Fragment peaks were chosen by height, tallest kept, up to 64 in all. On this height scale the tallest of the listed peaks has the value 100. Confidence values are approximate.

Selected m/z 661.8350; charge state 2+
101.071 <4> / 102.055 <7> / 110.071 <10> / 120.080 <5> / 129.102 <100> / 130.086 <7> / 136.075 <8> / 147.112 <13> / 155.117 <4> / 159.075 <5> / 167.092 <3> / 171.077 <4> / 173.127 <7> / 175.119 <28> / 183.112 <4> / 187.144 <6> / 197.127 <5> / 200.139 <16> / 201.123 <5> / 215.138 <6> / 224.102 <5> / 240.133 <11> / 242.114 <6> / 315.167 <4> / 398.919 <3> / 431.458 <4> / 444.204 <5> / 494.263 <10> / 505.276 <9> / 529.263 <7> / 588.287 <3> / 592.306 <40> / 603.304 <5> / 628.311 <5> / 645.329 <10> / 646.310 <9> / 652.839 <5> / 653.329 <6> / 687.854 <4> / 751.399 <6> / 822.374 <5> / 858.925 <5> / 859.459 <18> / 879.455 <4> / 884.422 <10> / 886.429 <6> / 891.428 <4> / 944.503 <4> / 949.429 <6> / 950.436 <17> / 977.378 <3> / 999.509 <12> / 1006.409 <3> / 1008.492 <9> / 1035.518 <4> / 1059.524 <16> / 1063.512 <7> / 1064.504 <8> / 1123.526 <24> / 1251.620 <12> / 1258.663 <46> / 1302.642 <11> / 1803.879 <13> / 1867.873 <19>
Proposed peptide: AKDEQSAVSM[Oxidation]LK
Est. probability: 99%
PTMs: oxidation on M10
Formula: C54H95N15O21S
Calculated monoisotopic mass: 1321.6548 Da
Precursor mass error: +0.5 ppm
Intensity explained: 37%
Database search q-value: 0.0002
Taxon: Homo sapiens
Residues whose order the peaks leave open: S6-V8, S9-L11
Peak assignments: 147.112 is y1 | 494.263 is y4 | 751.399 is y7 | 879.455 is y8 | 1008.492 is y9 | 1123.526 is y10 | 1251.620 is y11 | 200.139 is b2 | 315.167 is b3 | 444.204 is b4 | 129.102 is y1-18 | 130.086 is y1-17 | 944.503 is y9-64 | 1059.524 is y10-64 | 183.112 is b2-17 | 101.071 is imm(Q) | 102.055 is imm(E)

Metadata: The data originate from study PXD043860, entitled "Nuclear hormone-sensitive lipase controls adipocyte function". Derived from Homo sapiens. The sample was digested using trypsin. MS instrument: Q Exactive. These are deconvoluted peaks, so an ion of higher charge, the precursor included, can appear at its 1+ m/z.